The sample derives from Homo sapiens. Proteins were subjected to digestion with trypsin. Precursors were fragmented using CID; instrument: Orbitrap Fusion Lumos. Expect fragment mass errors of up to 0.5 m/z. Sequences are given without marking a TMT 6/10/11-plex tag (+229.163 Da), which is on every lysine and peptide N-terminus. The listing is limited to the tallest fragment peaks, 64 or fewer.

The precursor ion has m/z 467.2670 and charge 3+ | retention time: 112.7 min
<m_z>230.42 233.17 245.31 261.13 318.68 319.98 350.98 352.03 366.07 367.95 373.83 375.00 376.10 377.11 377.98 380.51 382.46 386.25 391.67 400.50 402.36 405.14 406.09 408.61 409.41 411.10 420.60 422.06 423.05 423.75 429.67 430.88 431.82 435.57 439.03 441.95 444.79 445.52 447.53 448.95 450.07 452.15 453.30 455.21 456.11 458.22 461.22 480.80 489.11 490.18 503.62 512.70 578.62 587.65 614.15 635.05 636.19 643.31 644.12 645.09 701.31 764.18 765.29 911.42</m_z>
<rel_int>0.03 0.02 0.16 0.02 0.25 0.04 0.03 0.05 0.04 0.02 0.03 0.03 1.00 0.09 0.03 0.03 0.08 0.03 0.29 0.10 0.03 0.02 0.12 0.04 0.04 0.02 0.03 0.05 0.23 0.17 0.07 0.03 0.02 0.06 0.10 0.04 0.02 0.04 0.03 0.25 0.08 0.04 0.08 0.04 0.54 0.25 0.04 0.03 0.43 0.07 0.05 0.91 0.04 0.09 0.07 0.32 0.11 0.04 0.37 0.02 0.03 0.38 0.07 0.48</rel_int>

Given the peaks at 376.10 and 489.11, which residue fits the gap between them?
With a residue mass of 113.08, leucine or isoleucine (L/I) matches the gap of 113.01.

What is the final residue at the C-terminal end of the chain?
Residue: lysine (K).

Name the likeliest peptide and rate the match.
FEEEFIK
How sure: firm

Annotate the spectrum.
y1 at 376.10; b6++ or y6++ at 512.70; b5++ at 456.11; b5 at 911.42; y2 at 489.11; b4 at 764.18; b3 at 635.05; y3++ at 318.68; y2++ at 245.31; b4++ at 382.46; y2 isotope at 490.18

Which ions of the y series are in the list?
y1, y2 and y3.

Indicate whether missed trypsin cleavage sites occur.
The peptide contains none.

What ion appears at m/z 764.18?
m/z 764.18 is due to b4, that is, the first 4 residues (FEEE), charge 1+.